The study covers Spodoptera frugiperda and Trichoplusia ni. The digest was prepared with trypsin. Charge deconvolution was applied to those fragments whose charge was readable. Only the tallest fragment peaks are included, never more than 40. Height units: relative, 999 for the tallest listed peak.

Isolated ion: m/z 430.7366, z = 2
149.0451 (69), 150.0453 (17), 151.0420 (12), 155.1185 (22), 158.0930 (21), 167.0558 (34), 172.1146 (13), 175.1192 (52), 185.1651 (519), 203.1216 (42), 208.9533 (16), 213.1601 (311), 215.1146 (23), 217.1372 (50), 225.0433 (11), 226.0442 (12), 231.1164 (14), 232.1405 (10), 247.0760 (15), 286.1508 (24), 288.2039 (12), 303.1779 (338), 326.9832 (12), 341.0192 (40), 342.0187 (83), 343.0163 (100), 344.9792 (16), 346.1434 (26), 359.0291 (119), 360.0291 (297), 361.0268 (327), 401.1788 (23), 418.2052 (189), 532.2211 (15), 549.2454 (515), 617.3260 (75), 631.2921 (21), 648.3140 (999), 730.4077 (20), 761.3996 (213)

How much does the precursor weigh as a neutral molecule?
859.459 Da = 2 × (m/z − 1.00728).

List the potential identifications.
  VLVMDAGR - secure

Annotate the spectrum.
158.0930 (y1-NH3); 175.1192 (y1); 185.1651 (a2); 203.1216 (internal-VM-CO); 213.1601 (b2); 215.1146 (y2-NH3); 231.1164 (internal-VM); 232.1405 (y2); 247.0760 (internal-MD); 286.1508 (y3-NH3); 303.1779 (y3); 346.1434 (internal-VMD); 401.1788 (y4-NH3); 418.2052 (y4); 532.2211 (y5-NH3); 549.2454 (y5); 631.2921 (y6-NH3); 648.3140 (y6); 761.3996 (y7)

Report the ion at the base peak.
The signal at m/z 648.3140 is annotated y6: the last 6 residues (VMDAGR), charge 1+.

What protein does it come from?
Probable multidrug resistance-associated protein lethal(2)03659 isoform X1 (LOC118263137, A0A9R0EFW1, Spodoptera frugiperda), residues 1376 to 1383; it is shared, with other genes numbering 2.